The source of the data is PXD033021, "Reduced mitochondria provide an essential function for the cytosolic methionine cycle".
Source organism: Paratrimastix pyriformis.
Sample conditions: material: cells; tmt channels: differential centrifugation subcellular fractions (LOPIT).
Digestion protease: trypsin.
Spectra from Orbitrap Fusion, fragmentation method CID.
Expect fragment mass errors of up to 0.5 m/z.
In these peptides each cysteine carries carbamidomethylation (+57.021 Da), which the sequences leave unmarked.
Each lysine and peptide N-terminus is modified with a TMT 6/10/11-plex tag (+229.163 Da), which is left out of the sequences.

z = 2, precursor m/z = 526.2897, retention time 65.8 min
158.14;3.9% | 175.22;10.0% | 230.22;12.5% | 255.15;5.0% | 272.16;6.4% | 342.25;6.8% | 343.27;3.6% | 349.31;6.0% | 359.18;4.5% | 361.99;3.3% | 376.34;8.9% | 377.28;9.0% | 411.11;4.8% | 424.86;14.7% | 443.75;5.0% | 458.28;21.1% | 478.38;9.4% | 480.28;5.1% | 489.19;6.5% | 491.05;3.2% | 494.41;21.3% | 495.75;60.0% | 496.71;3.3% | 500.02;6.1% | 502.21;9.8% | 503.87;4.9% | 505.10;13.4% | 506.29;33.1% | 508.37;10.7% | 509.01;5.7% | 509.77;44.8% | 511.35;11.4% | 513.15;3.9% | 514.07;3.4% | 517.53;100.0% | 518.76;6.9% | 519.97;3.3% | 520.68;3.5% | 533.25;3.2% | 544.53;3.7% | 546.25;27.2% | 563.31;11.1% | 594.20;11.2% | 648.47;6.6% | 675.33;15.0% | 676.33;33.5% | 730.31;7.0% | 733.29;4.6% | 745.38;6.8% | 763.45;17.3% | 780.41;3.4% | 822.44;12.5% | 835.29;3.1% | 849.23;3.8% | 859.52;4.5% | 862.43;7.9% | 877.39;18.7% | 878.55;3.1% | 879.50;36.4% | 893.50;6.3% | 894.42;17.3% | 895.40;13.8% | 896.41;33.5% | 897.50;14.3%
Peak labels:
175.22	y1 +R
376.34	y3 +SN
546.25	y5 +GL
675.33	y6 +E
377.28	b1 +F
506.29	b2 +E
563.31	b3 +G
676.33	b4 +L
763.45	b5 +S
877.39	b6 +N
158.14	y1-NH3
272.16	y2-NH3
359.18	y3-NH3
745.38	b5-H2O
859.52	b6-H2O
349.31	a1
478.38	a2
517.53	parent-H2O++
878.55	b6 13C
Rank 1: FEGLSNR
ID confidence: very high, 99%
Mods: only the fixed ones
Molecular formula: C43[13C]4H75N12[15N]O14
Theoretical neutral mass: 1050.5661 Da
Precursor mass error: -1.2 ppm
Explained intensity: 40%
Neutral mass: 1050.565 Da